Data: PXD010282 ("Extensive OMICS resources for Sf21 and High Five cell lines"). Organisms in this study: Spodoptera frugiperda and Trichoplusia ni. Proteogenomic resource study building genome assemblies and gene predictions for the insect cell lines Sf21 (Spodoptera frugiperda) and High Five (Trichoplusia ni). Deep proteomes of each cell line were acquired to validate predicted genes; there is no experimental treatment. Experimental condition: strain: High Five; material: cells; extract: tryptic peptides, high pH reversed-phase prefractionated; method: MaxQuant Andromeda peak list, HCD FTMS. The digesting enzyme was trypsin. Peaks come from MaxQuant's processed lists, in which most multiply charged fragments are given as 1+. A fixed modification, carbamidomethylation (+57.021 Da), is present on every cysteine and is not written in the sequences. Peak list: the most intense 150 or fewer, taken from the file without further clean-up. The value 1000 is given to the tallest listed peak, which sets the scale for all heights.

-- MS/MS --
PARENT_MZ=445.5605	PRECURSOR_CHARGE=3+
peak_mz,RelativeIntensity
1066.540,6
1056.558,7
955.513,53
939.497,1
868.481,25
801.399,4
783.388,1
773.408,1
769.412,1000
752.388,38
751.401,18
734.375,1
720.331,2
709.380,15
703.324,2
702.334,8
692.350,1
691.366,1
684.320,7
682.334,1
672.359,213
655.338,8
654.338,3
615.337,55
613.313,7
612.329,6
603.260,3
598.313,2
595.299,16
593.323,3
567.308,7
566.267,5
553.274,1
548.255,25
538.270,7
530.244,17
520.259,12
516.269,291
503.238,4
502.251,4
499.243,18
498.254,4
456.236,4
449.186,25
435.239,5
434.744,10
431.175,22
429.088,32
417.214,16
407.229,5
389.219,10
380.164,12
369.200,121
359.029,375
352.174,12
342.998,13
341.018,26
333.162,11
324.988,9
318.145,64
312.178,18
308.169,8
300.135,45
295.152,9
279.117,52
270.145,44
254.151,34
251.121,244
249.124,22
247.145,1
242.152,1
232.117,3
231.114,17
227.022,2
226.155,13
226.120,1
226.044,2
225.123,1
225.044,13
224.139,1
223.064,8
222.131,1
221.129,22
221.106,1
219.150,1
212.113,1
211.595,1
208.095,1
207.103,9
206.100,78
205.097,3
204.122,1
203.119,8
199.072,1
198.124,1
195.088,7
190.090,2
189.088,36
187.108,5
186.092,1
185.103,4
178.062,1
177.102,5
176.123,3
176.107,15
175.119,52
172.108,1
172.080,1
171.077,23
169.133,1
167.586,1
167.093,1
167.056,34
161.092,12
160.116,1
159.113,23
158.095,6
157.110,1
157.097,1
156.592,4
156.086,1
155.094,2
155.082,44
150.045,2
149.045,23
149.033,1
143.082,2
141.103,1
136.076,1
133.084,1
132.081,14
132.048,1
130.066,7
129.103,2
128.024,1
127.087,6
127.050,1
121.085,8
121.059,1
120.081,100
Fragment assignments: 175.12 y1 +R; 312.18 y2 +H; 156.59 y2 2+; 369.20 y3 +G; 185.10 y3 2+; 516.27 y4 +F; 615.34 y5 +V; 308.17 y5 2+; 672.36 y6 +G; 769.41 y7 +P; 868.48 y8 +V; 434.74 y8 2+; 955.51 y9 +S; 1056.56 y10 +T; 279.12 b2 +MF; 380.16 b3 +T; 566.27 b5 +SV; 157.11 y1-H2O; 158.10 y1-NH3; 295.15 y2-NH3; 498.25 y4-H2O; 499.24 y4-NH3; 598.31 y5-NH3; 655.34 y6-NH3; 752.39 y7-NH3; 449.19 b4-H2O; 548.26 b5-H2O; 702.33 b7-H2O; 801.40 b8-H2O; 251.12 a2; 352.17 a3; 538.27 a5; 127.09 internal PG-CO; 129.10 internal GV-CO; 155.08 internal PG; 157.10 internal GV; 159.11 internal SV-CO; 161.09 internal TS-CO; 167.09 internal GH-CO; 171.08 internal TS-H2O; 177.10 internal FG-CO; 187.11 internal SV; 189.09 internal TS; 195.09 internal GH; 205.10 internal FG; 219.15 internal VF-CO; 221.13 internal FT-CO; 231.11 internal FT-H2O; 247.15 internal VF; 249.12 internal FT; 254.15 internal VPG; 595.30 internal PGVFGH; 120.08 imm F; 121.09 imm F isotope; 156.09 internal PG isotope; 160.12 internal SV-CO isotope; 172.08 internal TS-H2O isotope; 176.12 y1 isotope; 190.09 internal TS isotope; 222.13 internal FT-CO isotope; 232.12 internal FT-H2O isotope
Ranked matches:
1) MFTSVPGVFGHR (0.99)
PTMs: none
Theoretical neutral mass: 1333.6601 Da
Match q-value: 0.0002
Order not fixed by the main ion series: M1-F2